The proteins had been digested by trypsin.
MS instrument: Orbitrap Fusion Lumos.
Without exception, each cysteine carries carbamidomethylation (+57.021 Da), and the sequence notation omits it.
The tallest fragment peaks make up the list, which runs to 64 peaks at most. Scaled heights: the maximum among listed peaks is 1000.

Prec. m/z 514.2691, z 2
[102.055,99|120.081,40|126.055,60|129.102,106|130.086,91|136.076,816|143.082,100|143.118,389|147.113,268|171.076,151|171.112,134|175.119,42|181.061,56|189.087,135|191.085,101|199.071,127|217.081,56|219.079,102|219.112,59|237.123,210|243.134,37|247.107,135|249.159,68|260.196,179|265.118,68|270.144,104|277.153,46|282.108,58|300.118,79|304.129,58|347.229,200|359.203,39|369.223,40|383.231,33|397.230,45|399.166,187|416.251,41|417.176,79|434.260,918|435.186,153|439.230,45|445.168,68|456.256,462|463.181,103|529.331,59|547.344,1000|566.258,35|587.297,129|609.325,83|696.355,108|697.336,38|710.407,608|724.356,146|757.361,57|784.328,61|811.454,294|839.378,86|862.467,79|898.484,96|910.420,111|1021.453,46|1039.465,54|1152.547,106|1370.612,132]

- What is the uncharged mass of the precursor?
  It is 1026.524 Da, since (m/z − 1.00728) × 2 gives that value.

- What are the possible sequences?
  ESTYLSSLK
How sure: secure, 99%
Next best: nothing close

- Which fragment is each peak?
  {"y5": 547.344, "y4": 434.260, "immonium Y": 136.076, "y6": 710.407, "y7": 811.454, "y1": 147.113, "TY-CO internal": 237.123, "y3": 347.229, "y2": 260.196, "TY-H2O internal": 247.107, "a2": 189.087, "b2-H2O": 199.071, "y1-H2O": 129.102, "b4-H2O": 463.181, "a1": 102.055, "y8": 898.484, "y1-NH3": 130.086, "b3-H2O": 300.118, "TY internal": 265.118, "YL-CO internal": 249.159, "y5-H2O": 529.331, "b2": 217.081, "YL internal": 277.153, "y7-H2O²⁺": 397.230, "y4-H2O": 416.251}